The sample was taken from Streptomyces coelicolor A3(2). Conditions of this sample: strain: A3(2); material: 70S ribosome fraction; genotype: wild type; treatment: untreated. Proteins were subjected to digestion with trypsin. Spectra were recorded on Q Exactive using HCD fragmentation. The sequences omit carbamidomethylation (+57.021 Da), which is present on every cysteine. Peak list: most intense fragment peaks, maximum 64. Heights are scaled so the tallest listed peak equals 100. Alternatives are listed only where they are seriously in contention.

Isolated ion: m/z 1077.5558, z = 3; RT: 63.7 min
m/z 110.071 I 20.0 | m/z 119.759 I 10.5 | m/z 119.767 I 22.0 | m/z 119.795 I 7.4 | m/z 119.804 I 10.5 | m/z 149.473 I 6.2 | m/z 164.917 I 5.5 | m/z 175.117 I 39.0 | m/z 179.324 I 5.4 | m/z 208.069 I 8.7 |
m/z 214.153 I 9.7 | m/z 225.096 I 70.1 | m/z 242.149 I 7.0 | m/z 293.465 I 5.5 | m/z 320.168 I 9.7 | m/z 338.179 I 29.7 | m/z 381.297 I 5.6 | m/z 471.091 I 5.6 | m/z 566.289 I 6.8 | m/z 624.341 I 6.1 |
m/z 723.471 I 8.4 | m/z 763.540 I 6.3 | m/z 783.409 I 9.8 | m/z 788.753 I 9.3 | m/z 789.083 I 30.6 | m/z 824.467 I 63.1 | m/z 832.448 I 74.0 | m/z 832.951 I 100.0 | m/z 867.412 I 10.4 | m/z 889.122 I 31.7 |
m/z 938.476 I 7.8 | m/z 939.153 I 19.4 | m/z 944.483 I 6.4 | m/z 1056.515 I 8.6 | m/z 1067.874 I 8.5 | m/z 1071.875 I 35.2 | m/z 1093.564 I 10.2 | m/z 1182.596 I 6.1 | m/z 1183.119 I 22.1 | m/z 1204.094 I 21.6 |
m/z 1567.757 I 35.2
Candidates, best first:
1. SHLLDSVDAASLRSDVPAFRPGDTVNVHVR (confidence 0.90)
Molecular formula: C139H224N44O45; Calculated mass: 3229.6592 Da; Intensity explained: 64%; Backbone bonds with an ion: 8 of 29; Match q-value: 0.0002; Protein match: Large ribosomal subunit protein bL19 (rplS, P0A477)
Ions assigned: 110.071 imm(H); 175.117 y1; 225.096 b2; 320.168 b3-H2O; 338.179 b3; 566.289 b5; 824.467 y7; 832.448 y15 2+; 832.951 y15 2+ iso1; 867.412 b8; 1071.875 precursor-NH3 3+; 1093.564 y10; 1204.094 b23 2+; 1567.757 b15